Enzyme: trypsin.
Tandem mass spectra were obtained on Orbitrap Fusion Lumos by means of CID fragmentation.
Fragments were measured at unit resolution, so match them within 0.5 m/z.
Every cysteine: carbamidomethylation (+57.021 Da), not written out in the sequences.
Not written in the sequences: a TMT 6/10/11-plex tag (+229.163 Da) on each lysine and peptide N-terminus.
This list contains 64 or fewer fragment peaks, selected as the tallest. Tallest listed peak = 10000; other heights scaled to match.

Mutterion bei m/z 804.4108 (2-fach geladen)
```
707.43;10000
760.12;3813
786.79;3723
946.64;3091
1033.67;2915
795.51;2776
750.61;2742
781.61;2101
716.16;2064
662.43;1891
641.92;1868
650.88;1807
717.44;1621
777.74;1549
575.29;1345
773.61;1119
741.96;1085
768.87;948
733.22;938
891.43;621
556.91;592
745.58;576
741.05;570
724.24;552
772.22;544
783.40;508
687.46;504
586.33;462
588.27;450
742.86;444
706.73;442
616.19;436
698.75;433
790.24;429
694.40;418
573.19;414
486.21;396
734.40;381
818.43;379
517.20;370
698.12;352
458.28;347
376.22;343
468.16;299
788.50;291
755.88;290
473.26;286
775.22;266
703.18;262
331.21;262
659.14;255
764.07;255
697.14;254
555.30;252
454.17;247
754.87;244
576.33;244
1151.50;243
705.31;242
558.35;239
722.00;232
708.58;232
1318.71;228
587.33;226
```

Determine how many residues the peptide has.
13 residues long.

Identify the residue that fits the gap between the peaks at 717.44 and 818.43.
Gap of 100.99 observed, consistent with residue mass 101.05 for threonine (T).

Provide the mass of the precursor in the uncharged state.
Applying (m/z − 1.00728) × 2 yields 1606.807 Da.

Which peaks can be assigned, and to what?
y6 = 575.29 | y7 +S = 662.43 | y9 +TQ = 891.43 | b2 +DI = 458.28 | b3 +Q = 586.33 | b4 +M = 717.44 | b5 +T = 818.43 | b6 +Q = 946.64 | b7 +S = 1033.67 | b10 +PST = 1318.71 | a3 = 558.35 | prec-H2O++ = 795.51 | y6 M+1 = 576.33 | b3 M+1 = 587.33

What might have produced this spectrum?
- DIQMTQSPSTLSA	very high

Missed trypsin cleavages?
Zero missed sites.

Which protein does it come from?
Immunoglobulin kappa light chain (P0DOX7), residues 1 to 13; the same sequence is also encoded elsewhere (other genes: 1).

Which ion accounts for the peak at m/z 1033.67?
The identity of the m/z 1033.67 peak is b7: the first 7 residues (DIQMTQS), charge 1+.

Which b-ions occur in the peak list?
b2, b3, b4, b5, b6, b7 and b10.